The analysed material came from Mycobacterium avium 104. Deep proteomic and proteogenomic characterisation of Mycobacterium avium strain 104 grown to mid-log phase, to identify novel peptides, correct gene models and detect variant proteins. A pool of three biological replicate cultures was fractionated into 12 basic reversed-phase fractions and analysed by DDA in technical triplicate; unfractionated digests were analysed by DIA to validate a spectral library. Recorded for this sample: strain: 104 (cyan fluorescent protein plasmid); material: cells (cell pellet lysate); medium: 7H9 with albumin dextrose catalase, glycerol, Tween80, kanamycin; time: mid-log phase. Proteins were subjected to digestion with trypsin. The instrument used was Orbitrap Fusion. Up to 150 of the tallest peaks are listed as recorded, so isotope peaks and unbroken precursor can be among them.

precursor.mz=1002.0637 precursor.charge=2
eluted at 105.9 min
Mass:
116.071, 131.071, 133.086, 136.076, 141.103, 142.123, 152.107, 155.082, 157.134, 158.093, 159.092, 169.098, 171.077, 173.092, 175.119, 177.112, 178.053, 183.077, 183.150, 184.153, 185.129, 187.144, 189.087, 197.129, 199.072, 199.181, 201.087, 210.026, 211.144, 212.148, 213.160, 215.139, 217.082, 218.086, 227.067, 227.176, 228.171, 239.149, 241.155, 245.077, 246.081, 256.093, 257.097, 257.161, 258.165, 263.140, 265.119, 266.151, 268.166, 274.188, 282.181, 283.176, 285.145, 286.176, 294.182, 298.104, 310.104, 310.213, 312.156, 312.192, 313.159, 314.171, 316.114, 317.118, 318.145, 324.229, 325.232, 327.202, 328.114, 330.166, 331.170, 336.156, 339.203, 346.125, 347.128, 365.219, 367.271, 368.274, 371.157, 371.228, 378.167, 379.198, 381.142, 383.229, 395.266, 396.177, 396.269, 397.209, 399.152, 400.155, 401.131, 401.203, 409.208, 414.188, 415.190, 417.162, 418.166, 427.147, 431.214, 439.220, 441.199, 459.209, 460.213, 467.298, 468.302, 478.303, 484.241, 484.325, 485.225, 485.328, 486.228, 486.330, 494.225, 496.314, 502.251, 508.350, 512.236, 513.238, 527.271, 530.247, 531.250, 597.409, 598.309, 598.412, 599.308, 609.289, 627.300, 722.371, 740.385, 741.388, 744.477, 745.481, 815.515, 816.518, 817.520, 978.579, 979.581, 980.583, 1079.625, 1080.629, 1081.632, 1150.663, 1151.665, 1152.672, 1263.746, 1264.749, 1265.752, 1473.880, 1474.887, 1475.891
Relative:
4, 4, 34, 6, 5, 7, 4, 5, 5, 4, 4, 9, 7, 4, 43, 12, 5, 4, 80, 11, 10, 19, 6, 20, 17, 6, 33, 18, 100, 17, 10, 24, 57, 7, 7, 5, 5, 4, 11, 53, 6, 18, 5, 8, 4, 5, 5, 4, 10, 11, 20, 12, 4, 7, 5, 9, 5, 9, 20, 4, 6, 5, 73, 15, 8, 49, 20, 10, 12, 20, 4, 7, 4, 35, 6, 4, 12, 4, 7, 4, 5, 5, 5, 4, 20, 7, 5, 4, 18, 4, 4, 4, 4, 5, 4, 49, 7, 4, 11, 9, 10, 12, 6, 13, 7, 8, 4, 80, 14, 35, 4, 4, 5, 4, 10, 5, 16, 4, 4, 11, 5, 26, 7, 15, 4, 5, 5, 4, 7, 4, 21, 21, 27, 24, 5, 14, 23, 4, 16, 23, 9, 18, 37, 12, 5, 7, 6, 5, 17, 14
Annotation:
| m/z | ion |
|---|---|
| 175.119 | y1 |
| 274.188 | y2 |
| 484.325 | y4 |
| 597.409 | y5 |
| 744.477 | y6 |
| 815.515 | y7 |
| 978.579 | y8 |
| 1079.625 | y9 |
| 1150.663 | y10 |
| 1263.746 | y11 |
| 1473.880 | y13 |
| 215.139 | b2 |
| 330.166 | b3 |
| 459.209 | b4 |
| 530.247 | b5 |
| 627.300 | b6 |
| 740.385 | b7 |
| 158.093 | y1-NH3 |
| 257.161 | y2-NH3 |
| 467.298 | y4-NH3 |
| 197.129 | b2-H2O |
| 312.156 | b3-H2O |
| 441.199 | b4-H2O |
| 512.236 | b5-H2O |
| 609.289 | b6-H2O |
| 722.371 | b7-H2O |
| 187.144 | a2 |
| 431.214 | a4 |
| 502.251 | a5 |
| 599.308 | a6 |
| 268.166 | LAT-H2O internal |
| 282.181 | APL internal |
| 286.176 | LAT internal |
| 298.104 | DEA-H2O internal |
| 310.213 | PIV internal |
| 316.114 | DEA internal |
| 318.145 | ATY-H2O internal |
| 324.229 | PLL internal |
| 328.114 | TDE-H2O internal |
| 336.156 | ATY internal |
| 346.125 | TDE internal |
| 395.266 | APLL internal |
| 417.162 | TDEA internal |
| 496.314 | PLLAT internal |
| 136.076 | immonium Y |
| 313.159 | b3-H2O M+1 |
| 317.118 | DEA internal M+1 |
| 325.232 | PLL internal M+1 |
| 331.170 | b3 M+1 |
| 347.128 | TDE internal M+1 |
| 396.269 | APLL internal M+1 |
| 418.166 | TDEA internal M+1 |
| 460.213 | b4 M+1 |
| 468.302 | y4-NH3 M+1 |
| 485.328 | y4 M+1 |
| 486.330 | y4 M+2 |
| 513.238 | b5-H2O M+1 |
| 531.250 | b5 M+1 |
| 598.412 | y5 M+1 |
| 741.388 | b7 M+1 |
| 816.518 | y7 M+1 |
| 817.520 | y7 M+2 |
| 1264.749 | y11 M+1 |
| 1265.752 | y11 M+2 |
Possible identities:
#1 LTDEAPLLATYAFLPIVR - 99%
Monoisotopic mass: 2002.1139 Da
Backbone bonds with an ion: 15 of 17
Neutral mass: 2002.113 Da
Order not fixed by the main ion series: L1-T2, P15-I16